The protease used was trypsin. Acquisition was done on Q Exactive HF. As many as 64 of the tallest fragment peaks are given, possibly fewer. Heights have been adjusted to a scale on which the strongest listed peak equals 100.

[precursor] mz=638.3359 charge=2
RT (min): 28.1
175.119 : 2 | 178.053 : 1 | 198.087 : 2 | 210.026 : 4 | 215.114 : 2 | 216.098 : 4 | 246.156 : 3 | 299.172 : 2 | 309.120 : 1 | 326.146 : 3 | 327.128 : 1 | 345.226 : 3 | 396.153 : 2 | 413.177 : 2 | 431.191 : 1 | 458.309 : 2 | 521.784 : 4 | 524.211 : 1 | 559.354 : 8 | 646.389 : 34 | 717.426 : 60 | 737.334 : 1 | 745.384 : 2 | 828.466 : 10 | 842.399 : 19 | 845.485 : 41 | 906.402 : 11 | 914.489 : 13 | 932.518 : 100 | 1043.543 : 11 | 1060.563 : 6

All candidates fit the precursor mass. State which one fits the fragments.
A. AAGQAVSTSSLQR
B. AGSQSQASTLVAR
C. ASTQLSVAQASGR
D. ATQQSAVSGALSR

The answer is B. Matches (b and y ions) = 1 for A, 11 for B, 1 for C and 1 for D.

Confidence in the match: 0.99
Annotated peaks:
y1	175.119
b3-H2O	198.087
b3	216.098
y2	246.156
b4-H2O	326.146
b4-NH3	327.128
y3	345.226
b5-H2O	413.177
b5	431.191
y4	458.309
y10-H2O++	521.784
y5	559.354
y6	646.389
y7	717.426
y8-NH3	828.466
y8	845.485
y9	932.518
y10-NH3	1043.543